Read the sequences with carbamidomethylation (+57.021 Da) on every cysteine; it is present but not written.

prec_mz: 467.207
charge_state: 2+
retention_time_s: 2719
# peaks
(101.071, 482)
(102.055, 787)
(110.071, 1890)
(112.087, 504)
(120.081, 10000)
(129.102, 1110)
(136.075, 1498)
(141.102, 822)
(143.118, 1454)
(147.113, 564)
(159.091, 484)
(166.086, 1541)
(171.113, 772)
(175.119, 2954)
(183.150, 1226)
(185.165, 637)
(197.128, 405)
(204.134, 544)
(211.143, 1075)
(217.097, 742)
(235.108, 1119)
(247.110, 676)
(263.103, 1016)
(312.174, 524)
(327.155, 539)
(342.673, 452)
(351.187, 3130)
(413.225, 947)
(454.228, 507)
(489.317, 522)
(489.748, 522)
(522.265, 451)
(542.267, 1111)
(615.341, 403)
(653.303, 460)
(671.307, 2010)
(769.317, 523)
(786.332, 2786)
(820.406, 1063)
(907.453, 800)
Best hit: FDEETHR (99%)
Molecular formula: C39H56N12O15 | Bond coverage: 6 of 6 | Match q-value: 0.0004 | Species: Cupriavidus metallidurans | Observed mass: 932.399 Da | Specificity: one end was not made by the enzyme | Order not shown by the fragments: none
Annotation: 102.06 [imm(E)], 110.07 [imm(H)], 112.09 [imm(R-NH3)], 120.08 [imm(F)], 175.12 [y1+], 235.11 [a2+], 263.10 [b2+], 312.17 [y2+], 327.16 [y5-H2O++], 413.23 [y3+], 542.27 [y4+], 653.30 [y5-H2O+], 671.31 [y5+], 769.32 [y6-NH3+], 786.33 [y6+]

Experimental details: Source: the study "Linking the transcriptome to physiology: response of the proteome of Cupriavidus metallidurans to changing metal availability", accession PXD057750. Origin (species): Cupriavidus metallidurans CH34. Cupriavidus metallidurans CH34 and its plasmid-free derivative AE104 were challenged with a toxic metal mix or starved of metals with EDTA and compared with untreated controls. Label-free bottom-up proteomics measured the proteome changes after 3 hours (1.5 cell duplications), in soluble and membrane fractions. Recorded for this sample: medium: Tris-buffered mineral salt medium with sodium gluconate. Enzyme: trypsin. MS/MS on Orbitrap Exploris 480, fragmentation by HCD.